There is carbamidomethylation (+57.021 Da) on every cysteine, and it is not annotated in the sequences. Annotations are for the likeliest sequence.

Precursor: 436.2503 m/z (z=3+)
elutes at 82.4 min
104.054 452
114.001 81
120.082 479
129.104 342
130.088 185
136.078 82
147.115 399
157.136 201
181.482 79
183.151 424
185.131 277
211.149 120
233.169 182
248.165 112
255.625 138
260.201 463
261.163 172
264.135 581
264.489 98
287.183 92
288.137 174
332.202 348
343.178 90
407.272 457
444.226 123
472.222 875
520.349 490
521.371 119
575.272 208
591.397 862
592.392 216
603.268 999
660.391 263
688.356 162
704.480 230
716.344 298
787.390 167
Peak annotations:
ion	m/z
y1 +K	147.115
y2 +L	260.201
y3 +F	407.272
y4 +L	520.349
y5 +A	591.397
y6 +L	704.480
b3 +GRE	343.178
b4 +E	472.222
b5 +M	603.268
b6 +L	716.344
b7 +A	787.390
y1-18	129.104
y1-17	130.088
a4	444.226
a5	575.272
a6	688.356
internal-LA-28	157.136
internal-LA	185.131
internal-LF-28	233.169
internal-LF	261.163
internal-ALF	332.202
imm M	104.054
imm F	120.082
Match: GREEMLALFLK (prob. 0.99)
Elemental formula: C59H99N15O16S; Monoisotopic mass: 1305.7115 Da; Share of listed intensity explained: 77%; Backbone bonds with an ion: 8 of 10; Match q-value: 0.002; Measured neutral mass: 1305.729 Da

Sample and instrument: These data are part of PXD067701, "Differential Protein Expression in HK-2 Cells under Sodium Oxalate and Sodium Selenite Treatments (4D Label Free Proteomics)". Sampled organism(s): Homo sapiens. Digestion protease: trypsin. Mass spectrometer: Q Exactive. Fragmentation method: HCD.